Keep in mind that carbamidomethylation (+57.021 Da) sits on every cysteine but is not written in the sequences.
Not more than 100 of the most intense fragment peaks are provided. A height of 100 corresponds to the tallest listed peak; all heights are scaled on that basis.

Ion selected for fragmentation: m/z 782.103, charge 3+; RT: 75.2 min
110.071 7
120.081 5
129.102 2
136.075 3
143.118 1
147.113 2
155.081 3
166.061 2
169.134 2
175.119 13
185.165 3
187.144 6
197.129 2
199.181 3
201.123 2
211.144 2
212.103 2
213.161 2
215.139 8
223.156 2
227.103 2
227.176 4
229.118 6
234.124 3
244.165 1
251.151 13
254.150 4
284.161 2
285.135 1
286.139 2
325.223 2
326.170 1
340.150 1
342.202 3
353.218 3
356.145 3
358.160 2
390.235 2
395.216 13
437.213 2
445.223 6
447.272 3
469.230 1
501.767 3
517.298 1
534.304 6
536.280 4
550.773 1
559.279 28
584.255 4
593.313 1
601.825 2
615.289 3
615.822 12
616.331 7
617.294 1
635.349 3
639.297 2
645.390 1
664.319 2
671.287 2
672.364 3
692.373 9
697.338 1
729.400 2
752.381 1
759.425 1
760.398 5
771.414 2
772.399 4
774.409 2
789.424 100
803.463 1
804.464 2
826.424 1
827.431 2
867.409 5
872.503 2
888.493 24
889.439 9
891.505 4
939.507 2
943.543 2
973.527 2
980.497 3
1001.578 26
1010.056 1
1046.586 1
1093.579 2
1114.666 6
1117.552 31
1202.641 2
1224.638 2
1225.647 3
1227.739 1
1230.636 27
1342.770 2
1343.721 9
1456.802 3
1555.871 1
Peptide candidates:
- LHPVSPEEIDLILVPGVVFDR (near certain)
PTMs: none
Theoretical neutral mass: 2343.2838 Da
Matched intensity: 81%
Backbone bonds with an ion: 16 of 20
Source protein: 5-formyltetrahydrofolate cyclo-ligase (GQ588_11980, A0A857DL50)
Location: 111-131
Species: Dehalobacter restrictus
Observed mass: 2343.287 Da
Peak labels:
* 789.424 = y7
* 1117.552 = b10
* 559.279 = b10^2+
* 1230.636 = b11
* 1001.578 = y9
* 888.493 = y8
* 251.151 = b2
* 175.119 = y1
* 395.216 = y7^2+
* 615.822 = b11^2+
* 889.439 = b8
* 1343.721 = b12
* 692.373 = y6
* 110.071 = imm(H)
* 229.118 = int ID
* 445.223 = b8^2+
* 534.304 = b5
* 1114.666 = y10
* 120.081 = imm(F)
* 760.398 = b7
* 254.150 = int VPG
* 536.280 = y4
* 772.399 = y7-17
* 584.255 = int PEEID
* 227.176 = int LI
* 155.081 = int PG
* 501.767 = b9^2+
* 353.218 = int VPGV
* 447.272 = b4
* 199.181 = int LI-28
* 185.165 = int LV-28
* 635.349 = y5
* 672.364 = b12^2+
* 356.145 = int PEE
* 342.202 = int IDL
* 1456.802 = b13
* 201.123 = int ID-28
* 1202.641 = a11
* 197.129 = int PV
* 437.213 = y3
* 213.161 = int LV
* 223.156 = a2
* 284.161 = int PVS
* 227.103 = int PE
* 358.160 = int EID
* 1342.770 = y12
* 639.297 = int PVSPEE
* 169.134 = int PV-28
* 771.414 = y7-18
* 340.150 = int EID-18
* 1555.871 = b14
* 1227.739 = y11
* 697.338 = int PEEIDL
* 469.230 = int PEEI

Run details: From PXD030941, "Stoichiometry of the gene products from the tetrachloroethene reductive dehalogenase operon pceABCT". Sample from Dehalobacter restrictus. Digestion: trypsin. Spectra from Orbitrap Exploris 480, fragmentation method HCD.